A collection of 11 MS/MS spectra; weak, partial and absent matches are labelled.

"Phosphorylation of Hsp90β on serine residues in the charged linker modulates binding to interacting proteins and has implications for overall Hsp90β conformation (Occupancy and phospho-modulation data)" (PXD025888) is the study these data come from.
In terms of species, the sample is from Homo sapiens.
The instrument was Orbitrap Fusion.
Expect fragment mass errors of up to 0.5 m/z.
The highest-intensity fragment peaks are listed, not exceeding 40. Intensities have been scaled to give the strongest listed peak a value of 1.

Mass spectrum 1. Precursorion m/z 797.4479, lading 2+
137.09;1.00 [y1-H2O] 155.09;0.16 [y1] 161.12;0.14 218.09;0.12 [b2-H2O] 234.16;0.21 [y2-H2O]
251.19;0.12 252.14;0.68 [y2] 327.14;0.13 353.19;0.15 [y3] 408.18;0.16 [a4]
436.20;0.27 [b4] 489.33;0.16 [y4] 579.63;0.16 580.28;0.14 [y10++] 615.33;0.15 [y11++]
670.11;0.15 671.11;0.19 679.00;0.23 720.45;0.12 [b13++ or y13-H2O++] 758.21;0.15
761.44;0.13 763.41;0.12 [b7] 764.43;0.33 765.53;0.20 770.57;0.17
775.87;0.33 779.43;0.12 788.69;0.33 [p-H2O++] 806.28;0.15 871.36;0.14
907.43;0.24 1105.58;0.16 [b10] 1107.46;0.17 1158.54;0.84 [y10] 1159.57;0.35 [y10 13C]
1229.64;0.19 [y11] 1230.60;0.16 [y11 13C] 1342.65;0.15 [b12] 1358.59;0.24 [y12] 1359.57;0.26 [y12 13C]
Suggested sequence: K(+8.01)VEAPETNIDK(+8.01)TPK(+8.01)
Match probability: 99%
Elemental formula: C50[13C]18H116N12[15N]6O24
Monoisotopic mass: 1592.8836 Da
Explained intensity: 65%
Cleavages seen: 8 of 13
Protein's organism: Homo sapiens
Observed mass: 1592.881 Da

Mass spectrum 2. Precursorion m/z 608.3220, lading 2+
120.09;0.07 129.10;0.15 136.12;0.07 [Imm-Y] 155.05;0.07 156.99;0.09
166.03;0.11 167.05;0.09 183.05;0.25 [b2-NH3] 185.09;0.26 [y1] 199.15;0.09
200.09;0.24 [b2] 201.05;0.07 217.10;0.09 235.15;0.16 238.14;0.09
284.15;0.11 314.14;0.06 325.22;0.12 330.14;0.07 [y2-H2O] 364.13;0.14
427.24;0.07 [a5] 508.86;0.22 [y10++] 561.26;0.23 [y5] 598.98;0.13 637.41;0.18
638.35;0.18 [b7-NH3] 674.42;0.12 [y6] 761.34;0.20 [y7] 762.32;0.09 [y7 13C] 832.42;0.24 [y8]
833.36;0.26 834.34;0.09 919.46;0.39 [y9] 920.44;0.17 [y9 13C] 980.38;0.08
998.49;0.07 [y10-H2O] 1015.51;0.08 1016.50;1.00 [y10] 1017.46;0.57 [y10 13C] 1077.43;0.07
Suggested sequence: AQPSASLGVGYR(+10.01)
Match probability: 99%
Elemental formula: C46[13C]6H84N12[15N]4O17
Monoisotopic mass: 1214.6283 Da
Explained intensity: 65%
Cleavages seen: 7 of 11
Protein's organism: Homo sapiens
Observed mass: 1214.629 Da

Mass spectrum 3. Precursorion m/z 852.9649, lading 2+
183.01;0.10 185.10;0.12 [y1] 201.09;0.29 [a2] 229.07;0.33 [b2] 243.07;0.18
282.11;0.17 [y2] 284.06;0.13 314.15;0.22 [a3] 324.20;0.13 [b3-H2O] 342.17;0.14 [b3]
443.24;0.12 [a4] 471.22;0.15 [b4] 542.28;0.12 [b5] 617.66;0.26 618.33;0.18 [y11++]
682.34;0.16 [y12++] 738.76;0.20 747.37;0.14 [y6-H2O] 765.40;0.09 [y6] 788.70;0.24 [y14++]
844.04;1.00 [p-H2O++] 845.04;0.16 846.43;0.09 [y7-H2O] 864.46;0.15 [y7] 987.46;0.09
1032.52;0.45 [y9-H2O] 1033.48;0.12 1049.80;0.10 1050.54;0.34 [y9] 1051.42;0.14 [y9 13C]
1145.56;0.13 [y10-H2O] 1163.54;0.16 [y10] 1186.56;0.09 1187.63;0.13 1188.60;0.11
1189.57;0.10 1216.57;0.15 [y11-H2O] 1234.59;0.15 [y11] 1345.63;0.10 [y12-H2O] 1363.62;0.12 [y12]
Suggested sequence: EVLEALGEVMVSR(+10.01)PR(+10.01)
Match probability: 99%
Elemental formula: C60[13C]12H125N13[15N]8O23S
Monoisotopic mass: 1703.9143 Da
Explained intensity: 76%
Cleavages seen: 10 of 14
Protein's organism: Homo sapiens
Observed mass: 1703.915 Da

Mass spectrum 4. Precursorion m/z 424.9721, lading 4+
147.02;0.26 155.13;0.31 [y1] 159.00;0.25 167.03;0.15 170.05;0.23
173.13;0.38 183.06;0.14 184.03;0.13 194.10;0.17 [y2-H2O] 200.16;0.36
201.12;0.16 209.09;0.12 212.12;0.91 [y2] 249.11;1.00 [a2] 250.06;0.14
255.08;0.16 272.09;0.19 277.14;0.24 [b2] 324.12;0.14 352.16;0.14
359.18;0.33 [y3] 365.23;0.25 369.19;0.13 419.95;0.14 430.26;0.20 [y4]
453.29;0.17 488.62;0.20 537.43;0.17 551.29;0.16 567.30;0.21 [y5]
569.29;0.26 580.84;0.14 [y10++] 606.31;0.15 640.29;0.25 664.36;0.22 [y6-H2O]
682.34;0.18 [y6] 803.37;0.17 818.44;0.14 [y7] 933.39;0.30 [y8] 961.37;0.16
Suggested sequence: YLYPNIDK(+8.01)DHAFGK(+8.01)
Match probability: 99%
Elemental formula: C67[13C]12H113N15[15N]4O22
Monoisotopic mass: 1695.8592 Da
Explained intensity: 46%
Cleavages seen: 10 of 13
Protein's organism: Homo sapiens
Observed mass: 1695.859 Da

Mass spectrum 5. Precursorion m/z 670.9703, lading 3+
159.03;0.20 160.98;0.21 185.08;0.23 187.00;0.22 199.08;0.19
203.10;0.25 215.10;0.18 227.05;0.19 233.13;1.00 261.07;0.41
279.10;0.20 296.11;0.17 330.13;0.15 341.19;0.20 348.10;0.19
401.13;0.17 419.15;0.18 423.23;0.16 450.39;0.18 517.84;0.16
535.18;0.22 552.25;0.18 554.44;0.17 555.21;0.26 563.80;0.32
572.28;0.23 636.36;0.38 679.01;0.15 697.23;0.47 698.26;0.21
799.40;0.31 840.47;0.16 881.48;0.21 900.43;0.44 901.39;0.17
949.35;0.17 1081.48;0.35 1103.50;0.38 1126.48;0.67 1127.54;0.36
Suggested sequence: no peptide assigned
Observed mass: 2009.889 Da

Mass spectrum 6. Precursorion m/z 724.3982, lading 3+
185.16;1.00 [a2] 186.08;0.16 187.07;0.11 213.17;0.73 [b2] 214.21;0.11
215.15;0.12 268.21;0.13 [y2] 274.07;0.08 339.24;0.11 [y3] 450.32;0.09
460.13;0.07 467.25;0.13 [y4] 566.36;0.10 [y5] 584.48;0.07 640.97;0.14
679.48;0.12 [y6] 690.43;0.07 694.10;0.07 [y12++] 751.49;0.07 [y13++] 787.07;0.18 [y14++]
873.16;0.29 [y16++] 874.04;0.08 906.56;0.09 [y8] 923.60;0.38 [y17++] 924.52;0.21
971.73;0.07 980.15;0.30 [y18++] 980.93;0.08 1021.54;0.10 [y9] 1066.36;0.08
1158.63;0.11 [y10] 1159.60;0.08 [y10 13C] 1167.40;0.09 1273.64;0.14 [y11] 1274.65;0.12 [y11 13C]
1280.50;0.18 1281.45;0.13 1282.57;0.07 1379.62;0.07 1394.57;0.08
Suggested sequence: IVITGDADIDHDQVLVQAIK(+8.01)
Match probability: 99%
Elemental formula: C89[13C]6H159N23[15N]2O32
Monoisotopic mass: 2170.1725 Da
Explained intensity: 66%
Cleavages seen: 15 of 19
Protein's organism: Homo sapiens
Observed mass: 2170.173 Da

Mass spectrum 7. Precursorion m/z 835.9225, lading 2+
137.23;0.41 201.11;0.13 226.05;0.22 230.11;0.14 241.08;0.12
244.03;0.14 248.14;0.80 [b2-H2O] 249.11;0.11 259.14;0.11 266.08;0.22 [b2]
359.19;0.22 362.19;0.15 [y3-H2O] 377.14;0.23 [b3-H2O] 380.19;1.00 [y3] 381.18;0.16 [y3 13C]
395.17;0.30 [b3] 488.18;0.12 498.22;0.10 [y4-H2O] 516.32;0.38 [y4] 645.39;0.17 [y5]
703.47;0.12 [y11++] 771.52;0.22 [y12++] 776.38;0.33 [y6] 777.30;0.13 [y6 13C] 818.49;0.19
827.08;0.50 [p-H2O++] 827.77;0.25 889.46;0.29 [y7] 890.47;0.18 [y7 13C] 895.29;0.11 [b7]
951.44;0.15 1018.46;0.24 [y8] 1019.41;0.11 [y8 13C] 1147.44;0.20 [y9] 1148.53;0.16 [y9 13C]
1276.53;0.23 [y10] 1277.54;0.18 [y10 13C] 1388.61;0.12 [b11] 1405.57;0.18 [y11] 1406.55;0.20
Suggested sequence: EK(+8.01)EEEELMEK(+8.01)PQK(+8.01)
Match probability: 99%
Elemental formula: C51[13C]18H115N11[15N]6O27S
Monoisotopic mass: 1669.8295 Da
Explained intensity: 73%
Cleavages seen: 11 of 12
Protein's organism: Homo sapiens
Observed mass: 1669.830 Da

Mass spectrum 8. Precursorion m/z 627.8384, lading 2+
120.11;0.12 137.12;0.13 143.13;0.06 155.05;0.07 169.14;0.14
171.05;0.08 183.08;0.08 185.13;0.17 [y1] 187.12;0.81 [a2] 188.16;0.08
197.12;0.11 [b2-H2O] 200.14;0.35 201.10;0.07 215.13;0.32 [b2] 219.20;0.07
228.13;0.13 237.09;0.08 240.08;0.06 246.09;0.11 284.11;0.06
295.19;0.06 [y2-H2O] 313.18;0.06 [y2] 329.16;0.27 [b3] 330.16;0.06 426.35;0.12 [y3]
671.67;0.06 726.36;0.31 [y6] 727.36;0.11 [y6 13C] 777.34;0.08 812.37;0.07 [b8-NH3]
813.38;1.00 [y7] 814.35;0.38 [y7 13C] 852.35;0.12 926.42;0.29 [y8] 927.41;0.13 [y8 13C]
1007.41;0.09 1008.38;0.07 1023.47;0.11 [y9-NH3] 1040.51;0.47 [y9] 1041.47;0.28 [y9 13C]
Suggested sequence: TLNISGNEIQR(+10.01)
Match probability: 99%
Elemental formula: C45[13C]6H89N13[15N]4O19
Monoisotopic mass: 1253.6603 Da
Explained intensity: 70%
Cleavages seen: 7 of 10
Protein's organism: Homo sapiens
Observed mass: 1253.662 Da

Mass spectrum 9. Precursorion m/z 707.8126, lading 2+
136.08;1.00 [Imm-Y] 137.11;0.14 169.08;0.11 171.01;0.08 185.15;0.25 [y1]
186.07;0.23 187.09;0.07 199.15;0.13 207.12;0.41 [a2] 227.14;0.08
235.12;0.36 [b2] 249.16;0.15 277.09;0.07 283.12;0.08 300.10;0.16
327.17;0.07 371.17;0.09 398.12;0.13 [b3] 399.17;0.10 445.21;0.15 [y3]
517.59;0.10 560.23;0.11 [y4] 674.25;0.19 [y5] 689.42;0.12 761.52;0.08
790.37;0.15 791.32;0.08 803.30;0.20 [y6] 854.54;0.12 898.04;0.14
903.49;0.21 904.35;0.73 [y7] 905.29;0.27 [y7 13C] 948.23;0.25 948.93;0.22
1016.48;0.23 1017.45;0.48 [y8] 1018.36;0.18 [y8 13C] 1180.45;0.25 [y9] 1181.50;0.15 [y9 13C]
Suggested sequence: AYYLTENDMER(+10.01)
Match probability: 99%
Elemental formula: C54[13C]6H89N11[15N]4O22S
Monoisotopic mass: 1413.6110 Da
Explained intensity: 60%
Cleavages seen: 8 of 10
Protein's organism: Homo sapiens
Observed mass: 1413.611 Da

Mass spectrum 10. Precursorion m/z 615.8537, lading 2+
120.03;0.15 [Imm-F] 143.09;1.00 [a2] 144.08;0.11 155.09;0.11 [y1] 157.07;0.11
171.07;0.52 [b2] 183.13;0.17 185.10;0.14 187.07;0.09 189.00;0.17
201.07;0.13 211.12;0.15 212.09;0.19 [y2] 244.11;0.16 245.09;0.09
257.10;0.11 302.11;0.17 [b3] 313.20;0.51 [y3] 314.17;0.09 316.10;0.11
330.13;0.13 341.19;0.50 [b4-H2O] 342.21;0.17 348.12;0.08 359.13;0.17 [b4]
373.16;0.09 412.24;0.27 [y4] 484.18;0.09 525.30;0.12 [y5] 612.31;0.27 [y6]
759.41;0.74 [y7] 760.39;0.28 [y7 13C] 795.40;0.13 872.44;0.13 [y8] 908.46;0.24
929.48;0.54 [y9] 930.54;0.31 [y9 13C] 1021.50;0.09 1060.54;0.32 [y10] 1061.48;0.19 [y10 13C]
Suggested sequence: AVMGIFSLVTGK(+8.01)
Match probability: 99%
Elemental formula: C50[13C]6H95N11[15N]2O15S
Monoisotopic mass: 1229.6933 Da
Explained intensity: 71%
Cleavages seen: 10 of 11
Protein's organism: Homo sapiens
Observed mass: 1229.693 Da

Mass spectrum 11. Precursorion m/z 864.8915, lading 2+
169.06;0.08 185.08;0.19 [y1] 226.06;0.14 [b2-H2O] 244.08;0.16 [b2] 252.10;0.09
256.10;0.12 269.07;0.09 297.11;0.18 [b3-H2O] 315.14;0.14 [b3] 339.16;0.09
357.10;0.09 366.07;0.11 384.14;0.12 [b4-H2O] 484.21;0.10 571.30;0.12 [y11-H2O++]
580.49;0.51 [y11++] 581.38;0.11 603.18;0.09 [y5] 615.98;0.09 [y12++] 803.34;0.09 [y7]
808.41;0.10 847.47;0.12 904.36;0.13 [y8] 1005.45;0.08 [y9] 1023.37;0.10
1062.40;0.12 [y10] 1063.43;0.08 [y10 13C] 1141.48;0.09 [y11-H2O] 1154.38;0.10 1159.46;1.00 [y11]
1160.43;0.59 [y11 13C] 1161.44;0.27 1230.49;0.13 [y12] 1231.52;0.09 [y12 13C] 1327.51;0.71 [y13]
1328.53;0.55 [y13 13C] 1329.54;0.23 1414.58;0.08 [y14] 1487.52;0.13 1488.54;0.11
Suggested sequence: ENASPAPGTTAEEAMSR(+10.01)
Match probability: 99%
Elemental formula: C62[13C]6H111N17[15N]4O29S
Monoisotopic mass: 1727.7660 Da
Explained intensity: 73%
Cleavages seen: 11 of 16
Protein's organism: Homo sapiens
Observed mass: 1727.768 Da